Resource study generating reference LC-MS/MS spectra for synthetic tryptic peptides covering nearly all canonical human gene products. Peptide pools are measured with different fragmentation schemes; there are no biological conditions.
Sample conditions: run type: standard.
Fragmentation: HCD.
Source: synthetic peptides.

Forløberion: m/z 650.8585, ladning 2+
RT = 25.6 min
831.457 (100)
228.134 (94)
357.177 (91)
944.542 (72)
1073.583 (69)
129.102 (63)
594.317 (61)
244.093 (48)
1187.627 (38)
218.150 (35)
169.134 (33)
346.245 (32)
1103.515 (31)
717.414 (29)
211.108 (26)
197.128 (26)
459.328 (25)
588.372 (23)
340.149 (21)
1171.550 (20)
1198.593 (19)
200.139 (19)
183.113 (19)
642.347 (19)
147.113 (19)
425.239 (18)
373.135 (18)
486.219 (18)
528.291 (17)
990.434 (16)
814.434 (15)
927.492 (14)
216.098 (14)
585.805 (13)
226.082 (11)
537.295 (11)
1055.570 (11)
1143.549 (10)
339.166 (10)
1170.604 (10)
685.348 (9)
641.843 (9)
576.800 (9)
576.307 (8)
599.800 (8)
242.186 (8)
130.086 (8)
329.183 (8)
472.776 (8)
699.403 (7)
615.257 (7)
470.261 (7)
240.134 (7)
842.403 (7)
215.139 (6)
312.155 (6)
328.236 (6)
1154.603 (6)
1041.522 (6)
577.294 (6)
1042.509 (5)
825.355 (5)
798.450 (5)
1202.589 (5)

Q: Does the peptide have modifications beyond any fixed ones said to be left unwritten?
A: No.

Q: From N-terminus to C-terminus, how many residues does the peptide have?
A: 11 residues in total.

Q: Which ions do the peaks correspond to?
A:
147.113 → y1
218.150 → y2
346.245 → y3
459.328 → y4
588.372 → y5
717.414 → y6
831.457 → y7
944.542 → y8
472.776 → y8^2
1073.583 → y9
537.295 → y9^2
1187.627 → y10
594.317 → y10^2
228.134 → b2
357.177 → b3
470.261 → b4
1154.603 → b10
129.102 → y1-H2O
130.086 → y1-NH3
328.236 → y3-H2O
699.403 → y6-H2O
814.434 → y7-NH3
1055.570 → y9-H2O
528.291 → y9-H2O^2
1170.604 → y10-NH3
585.805 → y10-NH3^2
211.108 → b2-NH3
339.166 → b3-H2O
340.149 → b3-NH3
825.355 → b7-NH3
200.139 → a2
329.183 → a3
642.347 → p-NH3^2
216.098 → int(NE-CO)
226.082 → int(NE-H2O)
242.186 → int(LK)
244.093 → int(NE)
373.135 → int(NEE)
486.219 → int(ELNE)

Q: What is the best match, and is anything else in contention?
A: INELNEELKAK, near certain